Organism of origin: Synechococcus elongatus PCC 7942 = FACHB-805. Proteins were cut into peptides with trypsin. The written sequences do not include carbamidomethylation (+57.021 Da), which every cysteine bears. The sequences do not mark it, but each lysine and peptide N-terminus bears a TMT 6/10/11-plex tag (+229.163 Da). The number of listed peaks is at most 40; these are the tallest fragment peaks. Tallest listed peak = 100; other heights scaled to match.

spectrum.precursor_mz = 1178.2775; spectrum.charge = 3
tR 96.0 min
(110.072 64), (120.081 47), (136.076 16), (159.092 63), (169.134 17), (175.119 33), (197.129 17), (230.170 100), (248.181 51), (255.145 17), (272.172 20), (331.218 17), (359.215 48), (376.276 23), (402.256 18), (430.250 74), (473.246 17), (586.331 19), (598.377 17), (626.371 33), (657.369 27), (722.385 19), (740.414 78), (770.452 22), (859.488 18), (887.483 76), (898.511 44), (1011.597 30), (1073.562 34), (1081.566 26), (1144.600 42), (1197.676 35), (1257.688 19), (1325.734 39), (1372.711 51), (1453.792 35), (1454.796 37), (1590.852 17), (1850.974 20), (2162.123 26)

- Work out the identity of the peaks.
  230.170 tag ion | 740.414 b_5+ | 887.483 b_6+ | 430.250 b_2+ | 110.072 H immonium | 159.092 W immonium | 1372.711 b_10+ | 359.215 b_1+ | 120.081 F immonium | 898.511 y_8+ | 1144.600 b_8+ | 1325.734 y_11+ | 1454.796 y_12+ isotope | 1197.676 y_10+ | 1453.792 y_12+ | 1073.562 b_7+ | 626.371 b_4+ | 175.119 y_1+ | 1011.597 y_9+ | 657.369 y_6+ | 770.452 y_7+ | 272.172 y_2+ | 586.331 y_5+ | 1257.688 b_9+ | 402.256 a_2+ | 859.488 a_6+ | 473.246 y_4+ | 197.129 int. PV | 169.134 int. PV-CO | 255.145 y_2-NH3+ | 598.377 a_4+ | 331.218 a_1+ | 1590.852 y_13+

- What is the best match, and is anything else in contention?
  EAPVNFWAIDPVDGTTHQQWIQLALNSPR, 99%

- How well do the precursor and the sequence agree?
  With a calculated m/z of 1178.2773, the error comes to +0.1 ppm.

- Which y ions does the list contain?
  y1, y2, y4, y5, y6, y7, y8, y9, y10, y11, y12 and y13.

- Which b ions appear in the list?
  b1, b2, b4, b5, b6, b7, b8, b9 and b10.